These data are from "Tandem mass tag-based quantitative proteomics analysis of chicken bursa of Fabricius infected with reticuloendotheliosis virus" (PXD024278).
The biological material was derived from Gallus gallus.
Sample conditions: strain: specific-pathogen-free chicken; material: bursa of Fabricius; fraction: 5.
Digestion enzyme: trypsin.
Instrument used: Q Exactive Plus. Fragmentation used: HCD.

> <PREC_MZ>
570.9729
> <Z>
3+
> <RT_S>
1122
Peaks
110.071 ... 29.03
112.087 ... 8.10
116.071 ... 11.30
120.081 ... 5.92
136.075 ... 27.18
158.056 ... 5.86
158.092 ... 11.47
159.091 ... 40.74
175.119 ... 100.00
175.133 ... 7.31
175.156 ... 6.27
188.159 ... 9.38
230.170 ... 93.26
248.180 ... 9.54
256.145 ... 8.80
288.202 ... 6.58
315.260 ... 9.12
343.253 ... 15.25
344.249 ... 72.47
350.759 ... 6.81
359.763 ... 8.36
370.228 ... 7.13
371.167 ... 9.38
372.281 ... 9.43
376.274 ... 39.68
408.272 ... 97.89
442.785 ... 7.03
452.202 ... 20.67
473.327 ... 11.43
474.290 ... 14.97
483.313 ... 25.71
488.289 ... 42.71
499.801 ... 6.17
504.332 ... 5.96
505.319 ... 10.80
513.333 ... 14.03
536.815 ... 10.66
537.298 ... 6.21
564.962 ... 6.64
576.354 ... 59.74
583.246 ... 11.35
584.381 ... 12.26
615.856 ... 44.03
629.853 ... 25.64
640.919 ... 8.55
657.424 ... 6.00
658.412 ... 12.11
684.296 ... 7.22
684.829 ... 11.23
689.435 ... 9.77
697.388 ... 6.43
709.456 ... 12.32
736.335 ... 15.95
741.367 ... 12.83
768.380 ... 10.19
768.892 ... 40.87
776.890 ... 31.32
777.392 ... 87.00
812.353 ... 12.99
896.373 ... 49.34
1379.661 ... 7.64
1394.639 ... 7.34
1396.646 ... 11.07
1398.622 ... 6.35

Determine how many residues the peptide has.
Peptide length = 9 residues.

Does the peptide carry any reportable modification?
Yep: a TMT 6/10/11-plex tag on the N-terminus, a TMT 6/10/11-plex tag on K2 and carbamidomethylation on C4.

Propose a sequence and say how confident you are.
(tmt)-IK(tmt)DC(cam)PWYDR
Probability correct: 0.99

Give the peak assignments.
175.12: y1, 736.34: y5, 896.37: y6, 684.83: y8^2, 343.25: b1, 350.76: b2^2, 408.27: b3^2, 488.29: b4^2, 536.82: b5^2, 629.85: b6^2, 768.89: b8^2, 158.09: y1-NH3, 315.26: a1, 564.96: p-H2O^3, 112.09: imm. R-NH3, 136.08: imm. Y, 159.09: imm. W, 230.17: whole tag

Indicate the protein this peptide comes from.
Cleavage and polyadenylation specificity factor subunit 4 (CPSF4, A0A8V0ZJP7), residues 119 to 127.

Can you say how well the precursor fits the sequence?
theoretical_mz=570.9728; error=+0.2 ppm.

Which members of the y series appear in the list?
y1, y5, y6 and y8.